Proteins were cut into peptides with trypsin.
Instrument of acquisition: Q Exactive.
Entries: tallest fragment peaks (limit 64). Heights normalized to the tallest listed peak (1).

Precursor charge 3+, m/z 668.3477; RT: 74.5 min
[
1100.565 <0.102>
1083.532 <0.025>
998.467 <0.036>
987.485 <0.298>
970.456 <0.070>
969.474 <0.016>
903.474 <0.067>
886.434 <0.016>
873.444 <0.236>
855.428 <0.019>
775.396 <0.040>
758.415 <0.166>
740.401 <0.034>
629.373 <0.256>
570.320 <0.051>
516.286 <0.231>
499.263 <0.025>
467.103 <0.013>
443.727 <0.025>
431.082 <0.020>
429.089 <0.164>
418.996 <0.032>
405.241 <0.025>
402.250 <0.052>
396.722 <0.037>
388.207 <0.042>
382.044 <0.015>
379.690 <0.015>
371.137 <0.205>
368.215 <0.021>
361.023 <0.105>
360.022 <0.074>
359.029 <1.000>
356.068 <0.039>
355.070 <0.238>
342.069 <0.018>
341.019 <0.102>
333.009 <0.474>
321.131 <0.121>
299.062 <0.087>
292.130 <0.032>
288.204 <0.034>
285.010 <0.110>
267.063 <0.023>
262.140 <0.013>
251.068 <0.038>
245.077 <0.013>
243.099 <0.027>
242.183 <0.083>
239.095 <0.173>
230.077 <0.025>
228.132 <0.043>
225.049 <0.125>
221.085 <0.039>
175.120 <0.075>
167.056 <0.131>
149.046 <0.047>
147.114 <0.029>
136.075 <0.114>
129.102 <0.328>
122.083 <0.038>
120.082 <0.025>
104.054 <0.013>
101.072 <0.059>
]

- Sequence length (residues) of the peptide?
  Length: 16 residues.

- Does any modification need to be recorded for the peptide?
  No, there is none to report.

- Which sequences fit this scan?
  LKYQNQQLNDELNNLR (firm, 99%)

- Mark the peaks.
  175.120: y1+ +R | 288.204: y2+ +L | 402.250: y3+ +N | 516.286: y4+ +N | 629.373: y5+ +L | 758.415: y6+ +E | 873.444: y7+ +D | 987.485: y8+ +N | 1100.565: y9+ +L | 242.183: b2+ +LK | 775.396: b6+ | 388.207: b6++ | 903.474: b7+ +Q | 499.263: y4-NH3+ | 740.401: y6-H2O+ | 855.428: y7-H2O+ | 969.474: y8-H2O+ | 970.456: y8-NH3+ | 1083.532: y9-NH3+ | 379.690: b6-NH3++ | 886.434: b7-NH3+ | 443.727: b7-NH3++ | 101.072: imm(Q) | 136.075: imm(Y)

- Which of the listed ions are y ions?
  y1, y2, y3, y4, y5, y6, y7, y8 and y9.